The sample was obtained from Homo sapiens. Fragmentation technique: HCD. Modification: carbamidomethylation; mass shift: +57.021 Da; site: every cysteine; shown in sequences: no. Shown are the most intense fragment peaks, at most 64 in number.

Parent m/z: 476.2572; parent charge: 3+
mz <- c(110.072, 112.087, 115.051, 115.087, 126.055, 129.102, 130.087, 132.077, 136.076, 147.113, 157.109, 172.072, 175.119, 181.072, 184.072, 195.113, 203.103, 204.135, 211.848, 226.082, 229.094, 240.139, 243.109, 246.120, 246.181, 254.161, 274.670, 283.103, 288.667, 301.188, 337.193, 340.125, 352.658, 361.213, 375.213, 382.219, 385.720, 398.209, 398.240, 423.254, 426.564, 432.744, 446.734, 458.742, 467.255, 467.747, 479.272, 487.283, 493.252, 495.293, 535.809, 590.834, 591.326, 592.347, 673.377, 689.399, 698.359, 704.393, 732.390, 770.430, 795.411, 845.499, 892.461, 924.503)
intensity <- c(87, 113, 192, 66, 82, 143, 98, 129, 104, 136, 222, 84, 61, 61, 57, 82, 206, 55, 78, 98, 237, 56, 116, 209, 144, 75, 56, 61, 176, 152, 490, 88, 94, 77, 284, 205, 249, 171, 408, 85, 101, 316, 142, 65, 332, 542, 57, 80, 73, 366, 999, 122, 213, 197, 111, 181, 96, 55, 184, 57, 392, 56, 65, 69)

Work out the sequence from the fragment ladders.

The neutral mass is 1425.750 Da for the 3+ precursor at m/z 476.2572.

Here is the y series, read from the C-terminus and starting from water plus a proton (19.018):
y1 147.113: +128.095 = K
y2 204.135: +57.022 = G
y3 301.188: +97.053 = P
y4 398.240: +97.052 = P
y5 495.293: +97.053 = P
y6 592.347: +97.054 = P
y7 689.399: +97.052 = P
y8 845.499: +156.100 = R
Delta (MH+ - last y): 581.26 = residues left unassigned

We read the b series from the N-terminus, starting from a proton (1.007):
b ion 115.051: +114.044 = a mass that would fit N, or G + G
b ion 229.094: +114.043 = N

Across the two ladders, b 229.094 to the complement of y 845.499: 353.17 = residues left unassigned

Partial sequence: <114.044>N<353.17>RPPPPPGK.

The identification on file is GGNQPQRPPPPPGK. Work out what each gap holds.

114.044: GG, 114.043 by calculation
353.17: QPQ, 353.170 by calculation
The peptide's calculated mass is 1425.748 Da.

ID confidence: almost certain, 99%
Peak assignments: y10++ (535.809); y4 (398.240); y5 (495.293); b3 (229.094); y11-NH3++ (591.326); int. PQR (382.219); y6 (592.347); b2 (115.051); y7 (689.399); y3 (301.188); y1-H2O (129.102); y1 (147.113); imm. R-NH3 (112.087); int. PQRPPP (673.377); y1-NH3 (130.087); b4-NH3 (340.125); y8++ (423.254); y9++ (487.283); int. PQRP (479.272); y8 (845.499); y2 (204.135)